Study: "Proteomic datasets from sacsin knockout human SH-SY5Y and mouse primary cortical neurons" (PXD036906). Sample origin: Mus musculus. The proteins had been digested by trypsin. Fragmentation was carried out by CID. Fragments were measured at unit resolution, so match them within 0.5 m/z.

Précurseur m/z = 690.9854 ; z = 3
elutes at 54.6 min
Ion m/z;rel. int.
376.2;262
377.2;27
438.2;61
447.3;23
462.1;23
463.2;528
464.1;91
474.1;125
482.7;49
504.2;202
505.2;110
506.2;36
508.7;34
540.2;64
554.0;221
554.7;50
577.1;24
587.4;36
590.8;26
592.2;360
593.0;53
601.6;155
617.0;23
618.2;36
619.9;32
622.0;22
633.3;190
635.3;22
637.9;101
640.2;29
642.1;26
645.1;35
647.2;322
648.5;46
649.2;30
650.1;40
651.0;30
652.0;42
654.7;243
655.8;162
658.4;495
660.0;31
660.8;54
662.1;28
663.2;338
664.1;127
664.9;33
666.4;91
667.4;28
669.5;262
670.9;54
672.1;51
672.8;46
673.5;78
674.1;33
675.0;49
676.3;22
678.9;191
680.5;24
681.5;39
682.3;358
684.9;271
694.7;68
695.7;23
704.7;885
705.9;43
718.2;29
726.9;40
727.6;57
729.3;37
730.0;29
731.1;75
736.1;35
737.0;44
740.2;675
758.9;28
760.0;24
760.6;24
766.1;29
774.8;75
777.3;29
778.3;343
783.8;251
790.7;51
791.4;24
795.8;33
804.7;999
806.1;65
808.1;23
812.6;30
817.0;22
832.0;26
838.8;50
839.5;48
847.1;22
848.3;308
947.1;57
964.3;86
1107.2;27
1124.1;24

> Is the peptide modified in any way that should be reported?
Yes. To report: a TMT 6/10/11-plex tag on the N-terminus, carbamidomethylation on C5, carbamidomethylation on C7 and a TMT 6/10/11-plex tag on K13.

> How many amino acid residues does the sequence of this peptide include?
Number of residues: 13.

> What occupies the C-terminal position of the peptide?
That is lysine (K).

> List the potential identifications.
(tmt)-AHYAC(cam)DC(cam)WDAESK(tmt) - secure, 99%

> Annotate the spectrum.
{"y1": 376.2, "y1 isotope": 377.2, "b2": 438.2, "y2": 463.2, "y2 isotope": 464.1, "y3": 592.2, "y3 isotope": 593.0, "b8++": 647.2, "y4": 663.2, "y4 isotope": 664.1, "parent-H2O+++": 684.9, "b9++": 704.7, "b10++": 740.2, "y5": 778.3, "b11++": 804.7, "b12++": 848.3, "y6": 964.3}

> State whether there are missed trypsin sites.
The peptide contains none.

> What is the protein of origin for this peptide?
Glycine--tRNA ligase (Gars1, Q9CZD3), residues 428 to 440.

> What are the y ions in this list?
y1, y2, y3, y4, y5 and y6.